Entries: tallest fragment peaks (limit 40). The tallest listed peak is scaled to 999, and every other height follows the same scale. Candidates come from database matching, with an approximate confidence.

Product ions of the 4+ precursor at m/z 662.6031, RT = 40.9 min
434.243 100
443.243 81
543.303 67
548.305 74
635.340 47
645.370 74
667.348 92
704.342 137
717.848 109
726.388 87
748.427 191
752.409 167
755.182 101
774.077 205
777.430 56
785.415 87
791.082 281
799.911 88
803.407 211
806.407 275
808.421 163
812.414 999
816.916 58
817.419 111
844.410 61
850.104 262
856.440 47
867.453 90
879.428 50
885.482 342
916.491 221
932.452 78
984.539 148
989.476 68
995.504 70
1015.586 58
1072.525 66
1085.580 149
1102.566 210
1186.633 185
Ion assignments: y8-H2O(2+) (434.243) | y8(2+) (443.243) | y10(2+) (543.303) | y5 (548.305) | y12(2+) (667.348) | y7 (748.427) | y14(2+) (752.409) | y21(3+) (774.077) | b7 (803.407) | y22(3+) (812.414) | y15(2+) (816.916) | y15(2+) 13C (817.419) | y23(3+) (850.104) | y8-H2O (867.453) | y8 (885.482) | b8 (916.491) | y9 (984.539) | y10 (1085.580) | y11 (1186.633)
Peptide matches:
#1 VIN(deam)DRFGIVEGLM(ox)TTVHSITATQK	0.90
Calculated monoisotopic mass: 2646.3687 Da; Precursor mass error: +5.5 ppm; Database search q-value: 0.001; Order not fixed by the main ion series: D4-G7, G11-L12, S18-I19, T20-K24

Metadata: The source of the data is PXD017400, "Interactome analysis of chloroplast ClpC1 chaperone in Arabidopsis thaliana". The sample is from Arabidopsis thaliana. Sample details: material: rosette leaf, StrepTactin affinity eluate. Digested with trypsin. The measurements were made on Q Exactive.